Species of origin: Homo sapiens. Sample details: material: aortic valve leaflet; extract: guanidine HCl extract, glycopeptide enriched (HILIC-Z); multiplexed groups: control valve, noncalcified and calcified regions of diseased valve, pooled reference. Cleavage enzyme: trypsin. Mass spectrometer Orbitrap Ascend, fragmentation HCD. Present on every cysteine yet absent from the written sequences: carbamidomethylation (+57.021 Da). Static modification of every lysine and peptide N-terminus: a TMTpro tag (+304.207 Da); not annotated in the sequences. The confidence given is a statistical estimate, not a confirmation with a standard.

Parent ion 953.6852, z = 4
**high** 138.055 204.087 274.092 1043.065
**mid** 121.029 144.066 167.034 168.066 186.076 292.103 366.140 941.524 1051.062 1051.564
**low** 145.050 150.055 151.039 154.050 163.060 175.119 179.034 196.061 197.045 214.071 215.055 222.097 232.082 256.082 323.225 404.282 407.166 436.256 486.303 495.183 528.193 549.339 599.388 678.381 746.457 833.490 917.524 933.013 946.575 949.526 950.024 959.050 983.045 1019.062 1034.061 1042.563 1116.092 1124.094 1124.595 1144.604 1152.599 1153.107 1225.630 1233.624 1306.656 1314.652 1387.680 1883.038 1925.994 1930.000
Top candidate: M[Oxidation]IENGSLSFLPTLR with an N-glycan of about 1914 Da, composition not settled
Confidence: probable, 90%
Not ruled out: -
Neutral mass: 3810.712 Da
Peak assignments: [(138.055, "oxonium HexNAc fragment"), (144.066, "oxonium HexNAc fragment"), (168.066, "oxonium HexNAc-2H2O"), (175.119, "y1"), (186.076, "oxonium HexNAc-H2O"), (204.087, "oxonium HexNAc"), (274.092, "oxonium NeuAc-H2O"), (292.103, "oxonium NeuAc"), (366.140, "oxonium HexHexNAc"), (486.303, "y4"), (528.193, "oxonium Hex2HexNAc"), (599.388, "y5"), (746.457, "y6"), (833.490, "y7"), (946.575, "y8"), (949.526, "Y0++"), (950.024, "Y0++ isotope"), (1051.062, "Y1++"), (1051.564, "Y1++ isotope"), (1124.595, "a8"), (1152.599, "b8"), (1233.624, "Y3++"), (1314.652, "Y4++")]